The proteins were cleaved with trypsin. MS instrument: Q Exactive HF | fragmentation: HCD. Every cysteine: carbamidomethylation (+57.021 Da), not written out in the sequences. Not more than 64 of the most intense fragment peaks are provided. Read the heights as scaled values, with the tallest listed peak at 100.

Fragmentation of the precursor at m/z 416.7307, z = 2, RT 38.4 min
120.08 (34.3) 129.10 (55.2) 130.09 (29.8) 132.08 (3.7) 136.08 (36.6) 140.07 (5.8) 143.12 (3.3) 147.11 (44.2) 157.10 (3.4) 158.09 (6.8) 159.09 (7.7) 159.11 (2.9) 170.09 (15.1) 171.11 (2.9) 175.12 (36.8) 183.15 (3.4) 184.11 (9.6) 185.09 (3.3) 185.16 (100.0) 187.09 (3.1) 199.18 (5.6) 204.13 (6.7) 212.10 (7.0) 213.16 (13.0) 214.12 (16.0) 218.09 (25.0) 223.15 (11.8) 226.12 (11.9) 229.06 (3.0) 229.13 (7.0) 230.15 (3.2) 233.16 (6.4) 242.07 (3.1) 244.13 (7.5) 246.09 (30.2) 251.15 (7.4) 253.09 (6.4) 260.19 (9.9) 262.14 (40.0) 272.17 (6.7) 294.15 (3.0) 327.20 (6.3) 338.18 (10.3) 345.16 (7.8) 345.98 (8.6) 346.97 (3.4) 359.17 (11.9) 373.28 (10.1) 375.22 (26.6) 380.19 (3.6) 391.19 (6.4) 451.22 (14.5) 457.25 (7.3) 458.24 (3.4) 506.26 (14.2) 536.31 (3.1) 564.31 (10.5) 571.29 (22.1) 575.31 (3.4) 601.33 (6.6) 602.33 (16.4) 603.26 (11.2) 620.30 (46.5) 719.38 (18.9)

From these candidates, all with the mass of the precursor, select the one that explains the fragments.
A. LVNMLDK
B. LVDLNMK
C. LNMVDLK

A

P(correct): 0.85
Close rivals: IVNMLDK	0.15
Marked peaks (first sequence):
a2+ 185.16
y1-H2O+ 129.10
y5+ 620.30
y1+ 147.11
y2+ 262.14
y1-NH3+ 130.09
y3+ 375.22
y6+ 719.38
y4+ 506.26
b2+ 213.16
int. NML 359.17
int. VNM 345.16
y2-H2O+ 244.13
b3+ 327.20
b4+ 458.24